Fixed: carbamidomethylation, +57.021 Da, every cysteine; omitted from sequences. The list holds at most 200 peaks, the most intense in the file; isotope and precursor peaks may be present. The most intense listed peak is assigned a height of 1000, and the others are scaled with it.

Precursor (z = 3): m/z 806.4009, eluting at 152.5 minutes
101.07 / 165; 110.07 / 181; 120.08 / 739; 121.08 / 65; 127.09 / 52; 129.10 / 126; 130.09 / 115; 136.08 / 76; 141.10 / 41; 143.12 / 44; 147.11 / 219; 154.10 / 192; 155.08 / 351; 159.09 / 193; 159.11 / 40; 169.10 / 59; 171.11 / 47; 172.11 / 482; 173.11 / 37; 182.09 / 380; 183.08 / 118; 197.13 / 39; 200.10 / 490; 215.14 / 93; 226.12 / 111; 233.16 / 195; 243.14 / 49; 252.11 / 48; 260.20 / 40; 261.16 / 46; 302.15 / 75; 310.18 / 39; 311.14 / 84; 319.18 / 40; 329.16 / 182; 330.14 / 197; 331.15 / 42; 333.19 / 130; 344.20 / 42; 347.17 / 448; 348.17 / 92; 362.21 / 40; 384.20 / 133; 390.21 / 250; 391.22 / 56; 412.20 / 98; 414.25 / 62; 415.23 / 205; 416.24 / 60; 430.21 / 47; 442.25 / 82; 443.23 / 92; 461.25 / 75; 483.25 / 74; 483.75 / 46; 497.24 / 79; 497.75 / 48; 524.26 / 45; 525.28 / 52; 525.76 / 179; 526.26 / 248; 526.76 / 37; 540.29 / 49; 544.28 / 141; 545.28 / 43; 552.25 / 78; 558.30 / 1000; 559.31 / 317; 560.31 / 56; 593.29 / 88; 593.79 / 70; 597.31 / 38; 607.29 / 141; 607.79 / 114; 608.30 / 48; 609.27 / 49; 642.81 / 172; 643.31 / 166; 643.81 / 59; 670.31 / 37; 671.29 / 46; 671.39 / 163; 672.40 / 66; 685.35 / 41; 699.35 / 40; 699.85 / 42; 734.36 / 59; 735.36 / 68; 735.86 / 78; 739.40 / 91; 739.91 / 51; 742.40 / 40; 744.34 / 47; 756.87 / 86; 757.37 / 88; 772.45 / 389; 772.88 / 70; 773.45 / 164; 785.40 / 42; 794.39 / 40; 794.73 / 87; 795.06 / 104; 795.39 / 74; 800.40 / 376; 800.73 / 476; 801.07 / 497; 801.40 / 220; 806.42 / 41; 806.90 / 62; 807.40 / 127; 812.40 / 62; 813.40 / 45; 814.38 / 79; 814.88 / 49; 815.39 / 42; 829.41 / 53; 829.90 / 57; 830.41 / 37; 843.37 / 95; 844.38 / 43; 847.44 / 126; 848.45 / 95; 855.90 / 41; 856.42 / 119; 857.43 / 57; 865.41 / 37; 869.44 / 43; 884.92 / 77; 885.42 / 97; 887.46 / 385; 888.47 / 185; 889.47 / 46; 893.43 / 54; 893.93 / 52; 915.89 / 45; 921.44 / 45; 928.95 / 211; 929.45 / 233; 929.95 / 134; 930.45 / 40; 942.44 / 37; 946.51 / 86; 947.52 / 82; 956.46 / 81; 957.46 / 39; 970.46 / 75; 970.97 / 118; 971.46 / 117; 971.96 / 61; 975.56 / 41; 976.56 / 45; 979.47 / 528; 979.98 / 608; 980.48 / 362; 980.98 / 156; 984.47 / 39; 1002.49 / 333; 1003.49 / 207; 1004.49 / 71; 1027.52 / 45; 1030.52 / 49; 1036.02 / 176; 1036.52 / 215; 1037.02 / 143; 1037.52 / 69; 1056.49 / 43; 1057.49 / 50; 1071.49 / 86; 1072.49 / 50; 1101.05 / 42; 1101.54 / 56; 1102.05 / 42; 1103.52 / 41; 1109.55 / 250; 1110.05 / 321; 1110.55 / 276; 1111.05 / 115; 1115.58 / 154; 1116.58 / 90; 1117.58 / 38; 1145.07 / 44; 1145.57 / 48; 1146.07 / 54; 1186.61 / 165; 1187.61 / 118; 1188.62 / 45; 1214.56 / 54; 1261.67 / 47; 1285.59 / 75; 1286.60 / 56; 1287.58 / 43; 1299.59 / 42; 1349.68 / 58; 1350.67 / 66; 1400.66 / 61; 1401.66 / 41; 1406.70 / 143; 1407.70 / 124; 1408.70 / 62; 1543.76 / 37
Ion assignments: 147.11 y1 +K, 333.19 y2 +W, 390.21 y3 +G, 461.25 y4 +A, 558.30 y5 +P, 671.39 y6 +L, 887.46 y8 +N[Deamidated]T, 1002.49 y9 +D, 1115.58 y10 +L, 1186.61 y11 +A, 1349.68 y12 +Y, 1406.70 y13 +G, 1543.76 y14 +H, 829.41 y15++ +N, 893.43 y16++ +Q, 928.95 y17++ +A, 979.47 y18++ +T, 1036.02 y19++ +I, 1109.55 y20++ +F, 1145.07 y21++ +A, 200.10 b2 +QA, 347.17 b3 +F, 129.10 y1-H2O, 130.09 y1-NH3, 884.92 y16-NH3++, 970.97 y18-NH3++, 1101.05 y20-NH3++, 182.09 b2-H2O, 183.08 b2-NH3, 329.16 b3-H2O, 330.14 b3-NH3, 442.25 b4-H2O, 443.23 b4-NH3, 544.28 b5-NH3, 497.24 b9-H2O++, 525.76 b10-H2O++, 1214.56 b11-NH3, 607.29 b11-H2O++, 1285.59 b12-NH3, 642.81 b12-H2O++, 699.35 b13-H2O++, 756.87 b14-H2O++, 814.38 b15-H2O++, 921.44 b17-H2O++, 970.46 b18-NH3++, 101.07 a1, 172.11 a2, 319.18 a3, 800.40 precursor-H2O+++, 141.10 internal PA-CO, 169.10 internal PA, 197.13 internal IT-H2O, 215.14 internal IT, 226.12 internal PAG, 233.16 internal FI-CO, 252.11 internal NH, 261.16 internal FI, 344.20 internal FIT-H2O, 362.21 internal FIT, 412.20 internal PAGW, 110.07 imm H, 120.08 imm F, 136.08 imm Y, 159.09 imm W, 121.08 imm F isotope, 173.11 a2 isotope, 331.15 b3-NH3 isotope, 348.17 b3 isotope, 391.22 y3 isotope, 545.28 b5-NH3 isotope, 559.31 y5 isotope, 560.31 y5 2nd isotope, 607.79 b11-H2O++ isotope, 608.30 b11-H2O++ 2nd isotope, 643.31 b12-H2O++ isotope, 643.81 b12-H2O++ 2nd isotope, 699.85 b13-H2O++ isotope, 757.37 b14-H2O++ isotope, 800.73 precursor-H2O+++ isotope, 801.07 precursor-H2O+++ 2nd isotope, 801.40 precursor-H2O+++ 3rd isotope, 814.88 b15-H2O++ isotope, 885.42 y16-NH3++ isotope, 888.47 y8 isotope, 889.47 y8 2nd isotope, 893.93 y16++ isotope, 929.45 y17++ isotope, 929.95 y17++ 2nd isotope, 930.45 y17++ 3rd isotope, 971.46 y18-NH3++ isotope, 971.96 y18-NH3++ 2nd isotope, 979.98 y18++ isotope, 980.48 y18++ 2nd isotope, 980.98 y18++ 3rd isotope, 1003.49 y9 isotope, 1004.49 y9 2nd isotope, 1036.52 y19++ isotope, 1037.02 y19++ 2nd isotope, 1037.52 y19++ 3rd isotope, 1101.54 y20-NH3++ isotope, 1102.05 y20-NH3++ 2nd isotope, 1110.05 y20++ isotope, 1110.55 y20++ 2nd isotope, 1111.05 y20++ 3rd isotope, 1116.58 y10 isotope, 1117.58 y10 2nd isotope, 1145.57 y21++ isotope, 1146.07 y21++ 2nd isotope, 1187.61 y11 isotope, 1188.62 y11 2nd isotope, 1286.60 b12-NH3 isotope, 1350.67 y12 isotope, 1407.70 y13 isotope, 1408.70 y13 2nd isotope
Assignment: QAFITAQNHGYALDN[Deamidated]TLPAGWK, 99%

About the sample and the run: Sample species: Homo sapiens. Peptides were generated by digestion with trypsin. MS2 fragmentation method: HCD.